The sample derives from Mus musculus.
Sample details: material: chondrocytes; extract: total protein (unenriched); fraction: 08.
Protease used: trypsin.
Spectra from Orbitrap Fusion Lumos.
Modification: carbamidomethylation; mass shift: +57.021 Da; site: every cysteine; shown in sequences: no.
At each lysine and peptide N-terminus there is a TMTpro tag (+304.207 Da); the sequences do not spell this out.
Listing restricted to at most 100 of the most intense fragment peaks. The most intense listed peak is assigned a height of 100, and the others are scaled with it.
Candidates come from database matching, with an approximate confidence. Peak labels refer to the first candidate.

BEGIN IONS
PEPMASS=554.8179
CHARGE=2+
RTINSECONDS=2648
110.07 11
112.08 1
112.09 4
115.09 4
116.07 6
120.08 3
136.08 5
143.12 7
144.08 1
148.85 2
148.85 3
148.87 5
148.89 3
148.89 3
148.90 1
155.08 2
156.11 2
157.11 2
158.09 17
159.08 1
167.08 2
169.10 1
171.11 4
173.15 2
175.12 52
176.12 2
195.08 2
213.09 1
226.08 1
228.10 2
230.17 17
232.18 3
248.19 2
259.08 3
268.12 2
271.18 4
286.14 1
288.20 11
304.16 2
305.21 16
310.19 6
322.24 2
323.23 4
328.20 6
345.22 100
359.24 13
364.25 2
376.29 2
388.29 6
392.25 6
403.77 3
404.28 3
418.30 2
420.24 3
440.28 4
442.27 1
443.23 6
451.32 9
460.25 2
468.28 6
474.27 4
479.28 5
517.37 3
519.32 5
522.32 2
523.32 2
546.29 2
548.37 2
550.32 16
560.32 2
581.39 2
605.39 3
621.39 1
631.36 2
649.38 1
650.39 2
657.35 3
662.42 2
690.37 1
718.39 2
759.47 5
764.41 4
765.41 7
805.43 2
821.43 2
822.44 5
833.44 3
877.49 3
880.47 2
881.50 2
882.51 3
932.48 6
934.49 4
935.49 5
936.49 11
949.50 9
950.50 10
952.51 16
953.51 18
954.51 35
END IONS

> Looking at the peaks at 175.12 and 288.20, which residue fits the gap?
The peaks are 113.08 apart, matching leucine or isoleucine (L/I) with residue mass 113.08.

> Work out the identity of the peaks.
175.12 y1, 288.20 y2, 345.22 y3, 460.25 y4, 392.25 b1, 479.28 b2, 550.32 b3, 649.38 b4, 764.41 b5, 821.43 b6, 157.11 y1-H2O, 158.09 y1-NH3, 271.18 y2-NH3, 328.20 y3-NH3, 443.23 y4-NH3, 364.25 a1, 522.32 a3, 621.39 a4, 286.14 internal-AVD, 112.09 imm(R-NH3), 305.21 cleaved tag

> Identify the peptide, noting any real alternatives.
- SSAVDGLR, probability 99%